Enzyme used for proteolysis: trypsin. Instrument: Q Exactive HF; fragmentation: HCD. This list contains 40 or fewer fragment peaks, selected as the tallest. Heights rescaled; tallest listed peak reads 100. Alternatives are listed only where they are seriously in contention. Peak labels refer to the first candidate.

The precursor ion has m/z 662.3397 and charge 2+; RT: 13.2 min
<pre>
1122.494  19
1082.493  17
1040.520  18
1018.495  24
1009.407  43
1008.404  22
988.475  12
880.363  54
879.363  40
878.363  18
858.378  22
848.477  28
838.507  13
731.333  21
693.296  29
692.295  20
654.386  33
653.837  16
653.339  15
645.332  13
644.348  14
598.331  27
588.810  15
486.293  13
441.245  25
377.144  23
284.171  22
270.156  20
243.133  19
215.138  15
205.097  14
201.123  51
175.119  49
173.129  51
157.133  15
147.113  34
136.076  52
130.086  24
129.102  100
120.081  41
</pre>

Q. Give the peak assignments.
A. 120.081 -> imm. F | 129.102 -> y1-H2O | 130.086 -> y1-NH3 | 147.113 -> y1 | 205.097 -> b2 | 284.171 -> y2 | 377.144 -> b4 | 588.810 -> y11++ | 653.339 -> prec-H2O++ | 653.837 -> prec-NH3++ | 848.477 -> y7 | 1040.520 -> b10

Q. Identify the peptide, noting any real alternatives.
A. {"FGGDVSHLNLHK": "90%"}

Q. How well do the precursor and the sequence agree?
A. The m/z calculates to 662.3438, so the error is -6.3 ppm.